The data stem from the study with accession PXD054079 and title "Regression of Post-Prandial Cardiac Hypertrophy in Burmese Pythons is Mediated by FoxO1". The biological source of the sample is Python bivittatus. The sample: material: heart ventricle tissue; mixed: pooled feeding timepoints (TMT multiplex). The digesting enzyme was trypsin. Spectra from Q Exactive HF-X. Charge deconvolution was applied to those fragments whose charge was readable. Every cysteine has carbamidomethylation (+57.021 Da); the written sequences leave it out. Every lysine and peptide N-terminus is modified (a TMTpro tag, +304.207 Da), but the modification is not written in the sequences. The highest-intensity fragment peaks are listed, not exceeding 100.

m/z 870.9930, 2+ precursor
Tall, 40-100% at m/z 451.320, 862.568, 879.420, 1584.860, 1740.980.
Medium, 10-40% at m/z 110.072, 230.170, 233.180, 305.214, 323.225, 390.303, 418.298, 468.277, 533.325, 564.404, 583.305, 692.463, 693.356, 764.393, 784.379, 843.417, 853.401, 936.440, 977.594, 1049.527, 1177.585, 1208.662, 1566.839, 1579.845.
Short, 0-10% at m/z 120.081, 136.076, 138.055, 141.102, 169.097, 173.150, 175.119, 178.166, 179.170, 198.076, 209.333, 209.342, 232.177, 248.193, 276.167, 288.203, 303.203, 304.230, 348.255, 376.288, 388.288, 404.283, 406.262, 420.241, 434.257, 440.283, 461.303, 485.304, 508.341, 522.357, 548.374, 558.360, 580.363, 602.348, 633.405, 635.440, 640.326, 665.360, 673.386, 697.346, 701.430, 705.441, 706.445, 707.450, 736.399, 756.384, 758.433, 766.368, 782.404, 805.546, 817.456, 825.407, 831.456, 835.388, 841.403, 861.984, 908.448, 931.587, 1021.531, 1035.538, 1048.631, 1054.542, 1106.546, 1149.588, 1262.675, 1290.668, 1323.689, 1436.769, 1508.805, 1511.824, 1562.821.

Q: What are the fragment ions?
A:
y1: 451.320
y2: 564.404
y3: 635.440
y4: 692.463
y5: 805.546
y6: 862.568
y7: 977.594
y8: 1048.631
y9: 1208.662
y10: 1323.689
b1: 418.298
b2: 533.325
b3: 693.356
b4: 764.393
b5: 879.420
b6: 936.440
b7: 1049.527
b8: 1106.546
b9: 1177.585
b10: 1290.668
a1: 390.303
a3: 665.360
a4: 736.399
a6: 908.448
a7: 1021.531
a9: 1149.588
a10: 1262.675
parent-H2O++: 861.984
parent: 1740.980
whole tag: 305.214

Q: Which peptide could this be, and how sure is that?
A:
1. IDCAN[Deamidated]GIGALK (confidence 0.99)